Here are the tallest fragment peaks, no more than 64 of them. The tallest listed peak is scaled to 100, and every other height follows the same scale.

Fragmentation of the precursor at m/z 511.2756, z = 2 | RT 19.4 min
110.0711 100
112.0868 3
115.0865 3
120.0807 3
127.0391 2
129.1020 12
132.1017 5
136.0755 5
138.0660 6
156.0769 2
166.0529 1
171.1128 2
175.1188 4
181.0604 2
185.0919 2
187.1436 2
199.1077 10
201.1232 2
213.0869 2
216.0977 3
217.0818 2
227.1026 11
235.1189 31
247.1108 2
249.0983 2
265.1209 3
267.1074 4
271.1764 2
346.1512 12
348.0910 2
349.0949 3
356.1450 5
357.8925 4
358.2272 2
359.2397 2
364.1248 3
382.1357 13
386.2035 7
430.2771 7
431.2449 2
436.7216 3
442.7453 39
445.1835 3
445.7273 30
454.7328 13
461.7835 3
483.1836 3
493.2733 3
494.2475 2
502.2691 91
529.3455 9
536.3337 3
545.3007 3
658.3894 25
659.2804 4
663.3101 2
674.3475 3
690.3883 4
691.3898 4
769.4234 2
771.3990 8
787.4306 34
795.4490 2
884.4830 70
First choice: HPEEVAARL
Posterior probability: 0.99
PTMs: none
Share of listed intensity explained: 76%
Bond coverage: 7 of 8
From protein: Ribonucleoprotein PTB-binding 2 (RAVER2, Q9HCJ3)
Position in protein: 50-58
Protein's organism: Homo sapiens
Measured neutral mass: 1020.537 Da
Stretches of unproven order: A7-R8
Peak identities: 132.10 [y1] | 359.24 [y3] | 430.28 [y4] | 529.35 [y5] | 658.39 [y6] | 787.43 [y7] | 884.48 [y8] | 442.75 [y8(2+)] | 235.12 [b2] | 663.31 [b6] | 445.73 [b8(2+)] | 271.18 [y2-NH3] | 769.42 [y7-H2O] | 346.15 [b3-H2O] | 436.72 [b8-H2O(2+)] | 502.27 [precursor-H2O(2+)] | 171.11 [int. VA] | 199.11 [int. PE-CO] | 227.10 [int. PE] | 356.15 [int. PEE] | 110.07 [H immonium] | 112.09 [R-NH3 immonium]

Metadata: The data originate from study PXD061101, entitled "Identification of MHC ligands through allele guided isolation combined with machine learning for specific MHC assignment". This sample is of Homo sapiens origin. Recorded for this sample: strain: LP-1; material: cell line MHC class I immunopeptides; extract: 35% acetonitrile C18 elution. No enzymatic digestion preceded the measurement of these peptides. Instrument used: Q Exactive. Fragmentation used: HCD.